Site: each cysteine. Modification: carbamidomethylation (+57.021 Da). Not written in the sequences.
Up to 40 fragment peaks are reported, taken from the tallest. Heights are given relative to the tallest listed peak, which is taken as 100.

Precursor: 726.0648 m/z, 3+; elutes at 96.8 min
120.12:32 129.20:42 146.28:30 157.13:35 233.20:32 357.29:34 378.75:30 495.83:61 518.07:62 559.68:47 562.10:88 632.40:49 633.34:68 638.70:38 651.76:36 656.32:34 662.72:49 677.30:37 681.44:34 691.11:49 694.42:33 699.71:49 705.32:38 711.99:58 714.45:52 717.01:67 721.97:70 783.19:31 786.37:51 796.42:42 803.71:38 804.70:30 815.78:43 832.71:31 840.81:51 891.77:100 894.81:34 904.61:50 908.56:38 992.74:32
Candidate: LFGLVQGAACLATAGLASSAAVK (about even, 60%)
Annotation:
y6+: 562.10
y7+: 633.34
b8+: 786.37
b13++: 651.76
b19++: 894.81
a2+: 233.20
Imm-F: 120.12

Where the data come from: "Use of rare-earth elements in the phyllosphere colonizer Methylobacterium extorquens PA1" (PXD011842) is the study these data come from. The sample comes from Methylorubrum extorquens PA1. Conditions of this sample: strain: PA1; material: bacterial cells; setting: in planta (Arabidopsis thaliana phyllosphere). Digestion was done with trypsin. Run on Orbitrap Fusion, fragmented with HCD. Fragments were measured at unit resolution, so match them within 0.5 m/z.